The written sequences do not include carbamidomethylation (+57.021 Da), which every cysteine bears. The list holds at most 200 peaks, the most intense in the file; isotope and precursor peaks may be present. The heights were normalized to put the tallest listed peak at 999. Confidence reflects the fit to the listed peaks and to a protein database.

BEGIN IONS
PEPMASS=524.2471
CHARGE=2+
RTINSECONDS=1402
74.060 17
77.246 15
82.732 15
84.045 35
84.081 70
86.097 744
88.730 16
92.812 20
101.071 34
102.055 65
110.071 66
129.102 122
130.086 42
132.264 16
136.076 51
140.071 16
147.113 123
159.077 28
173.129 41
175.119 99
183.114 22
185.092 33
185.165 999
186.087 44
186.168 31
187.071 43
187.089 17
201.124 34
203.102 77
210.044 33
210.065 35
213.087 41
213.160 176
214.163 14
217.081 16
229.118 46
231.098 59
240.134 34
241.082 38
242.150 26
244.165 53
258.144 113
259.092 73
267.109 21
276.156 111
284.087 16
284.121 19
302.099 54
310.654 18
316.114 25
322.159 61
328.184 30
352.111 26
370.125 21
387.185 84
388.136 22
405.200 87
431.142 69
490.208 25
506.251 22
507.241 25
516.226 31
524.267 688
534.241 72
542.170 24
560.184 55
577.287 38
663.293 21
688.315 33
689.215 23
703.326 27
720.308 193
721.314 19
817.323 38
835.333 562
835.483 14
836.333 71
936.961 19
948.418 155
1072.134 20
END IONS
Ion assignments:
imm E-H2O	84.045
imm K-NH3	84.081
imm L/I	86.097
imm E	102.055
y1-H2O+	129.102
y1-NH3+	130.086
y1+	147.113
internal-GE-CO	159.077
a2+	185.165
a2+ isotope	186.168
internal-GE	187.071
internal-LD-CO	201.124
b2+	213.160
b2+ isotope	214.163
internal-LD	229.118
internal-EE-CO	231.098
internal-EE-H2O	241.082
y2-H2O+	258.144
internal-EE	259.092
y2+	276.156
internal-DGE-H2O	284.087
internal-DGE	302.099
internal-GEE	316.114
b3+	328.184
internal-EEE-H2O	370.125
y3-H2O+	387.185
internal-EEE	388.136
y3+	405.200
internal-DGEE	431.142
y4-H2O+	516.226
y4+	534.241
y6+	720.308
y6+ isotope	721.314
y7-H2O+	817.323
y7+	835.333
y7+ isotope	836.333
y8+	948.418
Candidate sequences:
1) VLDGEEEEK (confidence 99%)
Modified residues: none
Elemental formula: C43H70N10O20
Theoretical neutral mass: 1046.4768 Da
Mass error: +2.7 ppm
Intensity explained: 69%
Cleavages seen: 7 of 8
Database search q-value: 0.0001
Protein's organism: Caenorhabditis elegans
Observed mass: 1046.480 Da
Residues whose order the peaks leave open: G4-E5

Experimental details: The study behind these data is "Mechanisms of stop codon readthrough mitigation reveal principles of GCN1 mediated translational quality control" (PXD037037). The study's record names Caenorhabditis elegans and Homo sapiens. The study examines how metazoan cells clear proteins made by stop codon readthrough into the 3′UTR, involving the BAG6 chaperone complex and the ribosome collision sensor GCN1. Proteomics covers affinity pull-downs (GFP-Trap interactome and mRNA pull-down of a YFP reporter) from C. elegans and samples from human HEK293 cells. Digestion enzyme: trypsin. Instrument: Q Exactive HF; fragmentation: HCD.